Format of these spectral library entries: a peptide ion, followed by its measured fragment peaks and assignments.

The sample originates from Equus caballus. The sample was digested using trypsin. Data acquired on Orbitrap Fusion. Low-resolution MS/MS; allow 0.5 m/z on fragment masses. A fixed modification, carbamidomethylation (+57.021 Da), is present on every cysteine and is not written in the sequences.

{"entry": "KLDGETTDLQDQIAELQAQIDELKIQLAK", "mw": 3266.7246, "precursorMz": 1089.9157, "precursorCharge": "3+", "peaks": [[543.25, 103, "b5"], [673.49, 105], [719.48, 126], [773.53, 103], [829.75, 107, "b15^2"], [860.49, 115, "b8"], [881.43, 95], [882.40, 111], [901.65, 110], [926.65, 107], [929.44, 109], [942.56, 115, "y8"], [950.48, 103], [965.34, 105], [973.80, 198], [974.91, 181], [985.64, 143, "b18^2"], [993.37, 169], [995.95, 239], [1003.11, 132], [1006.85, 109], [1013.99, 162], [1016.28, 125], [1018.04, 96], [1025.03, 135], [1026.72, 240, "y18^2"], [1027.75, 153], [1032.57, 114], [1036.89, 141], [1041.29, 227], [1042.57, 134], [1043.72, 128], [1045.14, 289], [1047.80, 135], [1050.30, 160], [1052.15, 131], [1053.45, 230], [1054.50, 118], [1057.69, 208, "y9"], [1058.72, 114, "y9 iso1"], [1066.03, 119], [1067.43, 104], [1069.81, 244], [1071.47, 661], [1072.42, 299], [1073.33, 101], [1074.58, 124], [1075.42, 999, "y19-18^2"], [1078.20, 95], [1105.26, 94], [1113.36, 171], [1115.66, 112], [1116.70, 219], [1125.27, 172], [1133.81, 133], [1135.93, 97], [1139.15, 191], [1139.81, 115], [1140.58, 108], [1146.38, 112], [1148.33, 177, "y20^2"], [1149.34, 128], [1150.93, 158], [1152.98, 124], [1157.41, 116], [1159.23, 133], [1170.79, 152, "y10"], [1174.54, 95], [1175.37, 100], [1187.65, 106], [1202.00, 94], [1203.80, 96], [1204.70, 163, "y21^2"], [1205.65, 141], [1216.69, 134, "b11"], [1217.49, 111, "b11 iso1"], [1222.35, 123], [1223.75, 95], [1224.75, 100], [1232.79, 96], [1262.80, 147], [1267.63, 107], [1280.78, 103], [1297.30, 155], [1299.08, 140], [1301.65, 125], [1313.10, 103, "y23^2"], [1324.01, 104], [1334.61, 124], [1344.46, 147], [1363.38, 239, "y24^2"], [1369.88, 180, "y12"], [1370.90, 180, "y12 iso1"], [1405.29, 163, "b25^2"], [1456.49, 258, "y26^2"], [1457.67, 174], [1469.76, 126], [1497.91, 142, "y13"], [1499.00, 113, "y13 iso1"], [1513.87, 143, "y27^2"]]}
Probability correct: 0.99

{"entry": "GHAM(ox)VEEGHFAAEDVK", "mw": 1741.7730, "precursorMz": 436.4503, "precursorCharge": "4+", "peaks": [[161.13, 15], [201.19, 11], [207.14, 23], [210.75, 33], [224.75, 25], [228.22, 11], [229.21, 12], [242.72, 190], [245.11, 16], [246.22, 101, "y2"], [247.30, 12], [256.71, 56], [266.21, 11], [289.26, 78], [298.43, 23], [307.20, 102], [316.20, 11], [321.25, 299, "b6^2"], [322.21, 18], [362.36, 15], [376.78, 17], [385.77, 59], [395.02, 14], [405.45, 42], [411.44, 53], [413.21, 119, "b4"], [414.22, 32], [415.27, 12], [416.15, 67], [419.10, 32], [420.59, 68], [421.67, 12], [422.63, 13], [423.46, 16], [425.13, 18], [427.46, 212], [429.00, 23], [444.34, 17], [458.83, 17], [461.66, 25], [463.19, 12], [471.96, 25], [476.19, 19], [484.13, 29], [487.29, 106, "y9^2"], [487.93, 68], [488.54, 53], [490.42, 25, "y4"], [491.25, 14], [494.14, 54], [496.04, 11], [497.22, 11], [500.03, 72], [502.39, 13], [503.45, 12], [504.40, 14], [505.11, 12], [506.11, 11], [508.74, 17], [509.75, 30], [512.23, 124, "b5"], [513.29, 30, "b5 iso1"], [514.86, 85], [515.73, 37], [516.78, 12], [517.59, 11], [519.45, 11], [520.27, 71], [521.07, 14], [522.34, 11], [533.49, 25], [534.35, 11], [542.05, 12], [542.92, 122, "y10-18^2"], [544.01, 19], [544.99, 16], [546.03, 21], [548.66, 43], [549.67, 12], [551.99, 999, "y10^2"], [556.38, 19], [561.30, 13], [582.82, 17], [588.17, 14], [591.76, 32, "b11^2"], [592.45, 17], [598.39, 33], [607.32, 237, "y11-18^2"], [607.97, 138], [616.27, 167, "y11^2"], [616.94, 109], [618.35, 22], [627.42, 80, "b12^2"], [628.37, 13], [641.24, 11], [647.90, 22], [665.97, 33, "y12^2"], [691.99, 28, "b13^2"], [714.41, 13], [857.27, 12]]}
Probability correct: 0.99